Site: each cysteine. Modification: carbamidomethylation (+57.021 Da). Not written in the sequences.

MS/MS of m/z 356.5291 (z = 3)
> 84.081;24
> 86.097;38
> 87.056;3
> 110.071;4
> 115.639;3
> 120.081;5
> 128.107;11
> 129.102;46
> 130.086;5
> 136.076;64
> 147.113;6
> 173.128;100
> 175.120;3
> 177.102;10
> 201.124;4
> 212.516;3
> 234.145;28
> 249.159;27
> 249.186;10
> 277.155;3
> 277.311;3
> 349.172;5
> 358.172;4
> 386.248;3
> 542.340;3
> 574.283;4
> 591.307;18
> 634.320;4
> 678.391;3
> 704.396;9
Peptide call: SIYLNKDSK, probability 99%
Mods: none; Formula: C47H78N12O16; Monoisotopic mass: 1066.5659 Da; Matched intensity: 86%; Cleavages seen: 6 of 8
Explained peaks: 147.11 (y1), 234.15 (y2), 349.17 (y3), 704.40 (y6), 201.12 (b2), 591.31 (b5), 129.10 (y1-H2O), 130.09 (y1-NH3), 574.28 (b5-NH3), 173.13 (a2), 249.16 (internal IY-CO), 277.16 (internal IY), 358.17 (internal NKD), 84.08 (imm(K-NH3)), 86.10 (imm(L/I)), 87.06 (imm(N)), 136.08 (imm(Y))

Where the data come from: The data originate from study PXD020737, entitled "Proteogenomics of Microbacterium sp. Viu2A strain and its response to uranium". Sample origin: Microbacterium sp. Proteolysis: trypsin. Measured on Q Exactive HF.